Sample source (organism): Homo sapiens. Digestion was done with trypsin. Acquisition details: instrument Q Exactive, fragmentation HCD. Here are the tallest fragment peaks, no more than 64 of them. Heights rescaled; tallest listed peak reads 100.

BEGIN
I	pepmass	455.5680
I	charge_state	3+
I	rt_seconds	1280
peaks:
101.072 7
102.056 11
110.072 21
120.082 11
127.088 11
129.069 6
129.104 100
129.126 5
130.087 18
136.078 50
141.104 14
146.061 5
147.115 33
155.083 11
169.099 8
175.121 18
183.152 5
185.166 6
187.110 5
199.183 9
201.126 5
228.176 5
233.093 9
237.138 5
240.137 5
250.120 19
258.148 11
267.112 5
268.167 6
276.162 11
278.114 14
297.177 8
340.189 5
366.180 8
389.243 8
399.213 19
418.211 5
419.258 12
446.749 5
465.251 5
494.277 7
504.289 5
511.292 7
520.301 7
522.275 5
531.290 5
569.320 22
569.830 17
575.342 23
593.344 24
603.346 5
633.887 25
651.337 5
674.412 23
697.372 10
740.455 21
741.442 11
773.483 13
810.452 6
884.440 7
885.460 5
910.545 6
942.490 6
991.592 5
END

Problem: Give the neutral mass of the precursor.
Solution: 1363.682 Da, which is the difference m/z − 1.00728 multiplied by 3.

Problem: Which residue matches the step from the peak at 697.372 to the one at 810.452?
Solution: The two peaks differ by 113.080; this matches leucine or isoleucine (L/I), residue mass 113.084.

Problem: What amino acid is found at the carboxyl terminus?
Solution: Arginine, R.

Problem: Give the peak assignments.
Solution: 101.072 imm. Q; 110.072 imm. H; 136.078 imm. Y; 175.121 y1; 240.137 int GIS-H2O; 250.120 a2; 258.148 int GIS; 278.114 b2; 340.189 y6-H2O 2+; 399.213 y3; 494.277 y4-H2O; 569.320 y5; 697.372 y6; 810.452 y7

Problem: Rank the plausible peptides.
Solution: NYYNLQGISHR (prob. 0.99)

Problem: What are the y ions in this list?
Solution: y1, y3, y5, y6 and y7.

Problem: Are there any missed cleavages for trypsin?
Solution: None.